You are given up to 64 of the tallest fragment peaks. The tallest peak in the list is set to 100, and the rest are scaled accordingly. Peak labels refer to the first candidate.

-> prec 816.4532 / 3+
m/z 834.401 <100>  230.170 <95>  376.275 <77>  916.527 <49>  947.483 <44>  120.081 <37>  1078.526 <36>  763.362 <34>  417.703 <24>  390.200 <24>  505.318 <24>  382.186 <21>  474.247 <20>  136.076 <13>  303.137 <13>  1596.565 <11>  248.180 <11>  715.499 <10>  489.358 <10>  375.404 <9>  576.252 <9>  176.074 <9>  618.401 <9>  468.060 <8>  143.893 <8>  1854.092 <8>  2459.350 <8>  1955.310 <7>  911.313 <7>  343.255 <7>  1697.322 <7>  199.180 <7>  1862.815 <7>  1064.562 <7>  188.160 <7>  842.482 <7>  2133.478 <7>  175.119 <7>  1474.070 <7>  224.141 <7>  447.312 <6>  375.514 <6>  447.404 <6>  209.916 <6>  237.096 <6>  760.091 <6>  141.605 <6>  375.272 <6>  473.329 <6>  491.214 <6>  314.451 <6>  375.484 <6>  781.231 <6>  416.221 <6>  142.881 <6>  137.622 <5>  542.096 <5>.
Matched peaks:
  376.275 y1 +K(tmt)
  505.318 y2 +E
  618.401 y3 +L
  916.527 y6 +PSN
  390.200 b1 +(tmt)-C(cam)
  763.362 b4 +PFE
  834.401 b5 +A
  947.483 b6 +I
  1078.526 b7 +M
  120.081 immonium F
  230.170 cleaved tag
Putative peptide: (tmt)-C(cam)PFEAIMIINLPSNLEK(tmt) 0.99
Mods: a TMT 6/10/11-plex tag on the N-terminus, carbamidomethylation on C1 and a TMT 6/10/11-plex tag on K17
Calculated monoisotopic mass: 2446.3370 Da
Precursor error: +0.3 ppm
Intensity explained: 58%
Backbone bonds with an ion: 9 of 16
Order not fixed by the main ion series: P2-E4, I8-L11, P12-N14

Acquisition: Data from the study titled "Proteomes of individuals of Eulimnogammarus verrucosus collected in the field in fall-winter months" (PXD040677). Digestion was done with trypsin. Run on Q Exactive HF. Charge deconvolution was applied to those fragments whose charge was readable.